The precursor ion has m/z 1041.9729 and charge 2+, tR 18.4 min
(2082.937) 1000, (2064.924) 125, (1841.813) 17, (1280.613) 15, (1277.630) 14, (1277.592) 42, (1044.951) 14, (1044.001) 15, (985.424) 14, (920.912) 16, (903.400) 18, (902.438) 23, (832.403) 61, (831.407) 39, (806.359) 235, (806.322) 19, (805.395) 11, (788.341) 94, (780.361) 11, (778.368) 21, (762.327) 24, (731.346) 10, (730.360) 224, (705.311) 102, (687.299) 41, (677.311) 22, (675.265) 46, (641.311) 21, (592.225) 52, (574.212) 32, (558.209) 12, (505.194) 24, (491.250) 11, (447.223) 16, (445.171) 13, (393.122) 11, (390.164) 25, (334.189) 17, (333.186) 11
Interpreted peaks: 333.19 is y3, 447.22 is y4, 730.36 is y6, 831.41 is y7, 902.44 is y8, 1277.59 is y11, 920.91 is y16(2+), 985.42 is y17(2+), 390.16 is b3, 505.19 is b4, 592.23 is b5, 705.31 is b6, 806.36 is b7, 903.40 is b8, 574.21 is b5-18, 641.31 is b6-64, 687.30 is b6-18, 788.34 is b7-18, 677.31 is a6, 2082.94 is parent
Proposed peptide: IEM(ox)DSLTPDYATPWNTGR
Match confidence: 0.99
Other candidates: none close
Molecular formula: C90H135N23O32S | Share of listed intensity explained: 82% | Bond coverage: 13 of 17 | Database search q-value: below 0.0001 | From protein: 2-alkenal reductase (Amuc_0669, B2UPX1) | Position in protein: 56-73 | Species: Akkermansia muciniphila

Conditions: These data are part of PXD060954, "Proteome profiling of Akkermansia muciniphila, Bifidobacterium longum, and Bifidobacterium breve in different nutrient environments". The sample was obtained from Akkermansia muciniphila ATCC BAA-835. Conditions of this sample: strain: ATCC BAA-835; treatment: monoculture; medium: BHI base medium; material: cell pellet; time: 24 h. Enzymatic digestion was performed using trypsin. The experiment used timsTOF Pro as its mass spectrometer.